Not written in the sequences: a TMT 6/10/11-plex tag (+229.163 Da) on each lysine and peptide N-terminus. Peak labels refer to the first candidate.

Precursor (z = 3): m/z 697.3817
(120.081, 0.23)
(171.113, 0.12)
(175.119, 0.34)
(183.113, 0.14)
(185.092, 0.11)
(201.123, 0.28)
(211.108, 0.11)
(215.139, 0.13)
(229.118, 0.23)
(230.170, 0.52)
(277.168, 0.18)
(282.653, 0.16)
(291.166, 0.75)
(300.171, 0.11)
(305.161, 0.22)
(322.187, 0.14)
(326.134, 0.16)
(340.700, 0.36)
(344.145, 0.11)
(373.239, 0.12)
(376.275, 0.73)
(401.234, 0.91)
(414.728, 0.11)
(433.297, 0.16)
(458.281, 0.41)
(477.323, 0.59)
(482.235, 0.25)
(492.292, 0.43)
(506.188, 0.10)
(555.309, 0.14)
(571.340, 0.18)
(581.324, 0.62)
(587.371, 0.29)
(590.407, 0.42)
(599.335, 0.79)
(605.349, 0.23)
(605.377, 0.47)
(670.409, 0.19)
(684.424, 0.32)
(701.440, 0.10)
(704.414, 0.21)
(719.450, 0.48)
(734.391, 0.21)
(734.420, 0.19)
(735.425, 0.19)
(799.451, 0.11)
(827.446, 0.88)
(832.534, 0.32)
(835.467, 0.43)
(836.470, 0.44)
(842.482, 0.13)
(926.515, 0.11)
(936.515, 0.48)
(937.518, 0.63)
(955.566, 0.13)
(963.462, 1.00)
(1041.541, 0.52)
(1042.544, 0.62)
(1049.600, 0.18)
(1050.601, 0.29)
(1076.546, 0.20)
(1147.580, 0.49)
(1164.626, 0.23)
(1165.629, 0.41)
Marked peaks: y1 +R = 175.119 | y2 +F = 322.187 | y4 +GL = 492.292 | y5 +L = 605.377 | y6 +E = 734.420 | y7 +T = 835.467 | y8 +T = 936.515 | y9 +L = 1049.600 | y10 +D = 1164.626 | b2 +GN = 401.234 | b4 +PT = 599.335 | b6 +VE = 827.446 | b7 +V = 926.515 | b8 +D = 1041.541 | y2-NH3 = 305.161 | b4-H2O = 581.324 | a2 = 373.239 | a4 = 571.340 | a6 = 799.451 | int(EVD-H2O) = 326.134 | int(EVD) = 344.145 | imm F = 120.081 | whole tag = 230.170 | y7 13C = 836.470 | b8 13C = 1042.544
Possible peptides: {"GNPTVEVDLTTELGLFR": 0.99}
Modifications: only the fixed ones
Molecular formula: C90[13C]4H153N22[15N]O30
Calculated monoisotopic mass: 2089.1258 Da
Mass error: -1.2 ppm
Protein: Enolase (Eno, P15007)
Residues: 83-99
Stretches of unproven order: G1-N2, P3-T4, V5-E6, G14-L15

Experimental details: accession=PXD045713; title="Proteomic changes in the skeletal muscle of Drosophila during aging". Taxon: Drosophila melanogaster. The protease here was trypsin. Setup: Orbitrap Fusion, HCD.